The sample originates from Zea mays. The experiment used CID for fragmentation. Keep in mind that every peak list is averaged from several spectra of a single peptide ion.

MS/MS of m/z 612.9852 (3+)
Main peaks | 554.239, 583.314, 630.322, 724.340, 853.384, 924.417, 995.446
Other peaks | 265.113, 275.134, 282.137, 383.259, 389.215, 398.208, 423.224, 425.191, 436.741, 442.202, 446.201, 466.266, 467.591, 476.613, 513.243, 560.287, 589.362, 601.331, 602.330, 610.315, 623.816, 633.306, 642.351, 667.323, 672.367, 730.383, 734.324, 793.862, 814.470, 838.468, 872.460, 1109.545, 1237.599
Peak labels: y(3) = 425.191; y(4) = 554.239; y(5) = 667.323; y(6) = 724.340; y(7) = 853.384; y(8) = 924.417; y(9) = 995.446; b(4) = 383.259; b(6) = 601.331; b(7) = 672.367; b(6)-H2O = 583.314
Sequence: LAVVSMAGLAAEGLEYDK, near certain
Molecular formula: C81H133N19O27S
Cleavages seen: 10 of 17
Residues the ladder does not order: L1-V4, S5-M6, G8-L9, Y16-K18